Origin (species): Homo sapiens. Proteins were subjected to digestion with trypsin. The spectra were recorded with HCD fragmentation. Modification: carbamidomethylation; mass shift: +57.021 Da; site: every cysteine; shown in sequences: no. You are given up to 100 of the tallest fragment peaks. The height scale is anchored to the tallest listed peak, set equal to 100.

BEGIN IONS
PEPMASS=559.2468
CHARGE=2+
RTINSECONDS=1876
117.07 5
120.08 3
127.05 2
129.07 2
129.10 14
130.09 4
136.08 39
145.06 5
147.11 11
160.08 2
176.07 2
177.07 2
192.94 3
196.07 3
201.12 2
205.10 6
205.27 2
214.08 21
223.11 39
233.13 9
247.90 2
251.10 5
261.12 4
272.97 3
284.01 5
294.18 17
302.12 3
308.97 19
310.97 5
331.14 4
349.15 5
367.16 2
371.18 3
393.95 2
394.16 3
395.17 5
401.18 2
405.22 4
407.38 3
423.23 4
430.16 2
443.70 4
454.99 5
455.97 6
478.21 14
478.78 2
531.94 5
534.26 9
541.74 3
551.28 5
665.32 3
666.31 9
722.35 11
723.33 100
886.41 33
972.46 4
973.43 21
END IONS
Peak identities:
  147.11 y1
  294.18 y2
  423.23 y3
  551.28 y4
  666.31 y5
  723.33 y6
  886.41 y7
  443.70 y7 2+
  973.43 y8
  145.06 b2
  129.10 y1-H2O
  130.09 y1-NH3
  405.22 y3-H2O
  534.26 y4-NH3
  478.21 y8-H2O 2+
  127.05 b2-H2O
  214.08 b3-H2O
  117.07 a2
  223.11 internal SY-CO
  251.10 internal SY
  430.16 internal GN(+0.98)QE
  120.08 imm(F)
  136.08 imm(Y)
Peptide call: GSSYGN(+0.98)QEFK [probable]
Modifications: deamidation on N6
Chemical formula: C48H68N12O19
Theoretical neutral mass: 1116.4724 Da
Precursor error: +6.0 ppm
Intensity explained: 72%
Backbone bonds with an ion: 8 of 9
Protein match: 1-acyl-sn-glycerol-3-phosphate acyltransferase gamma (AGPAT3, Q9NRZ7)
Residues: 364-373
Measured neutral mass: 1116.479 Da
Order not shown by the fragments: G1-S2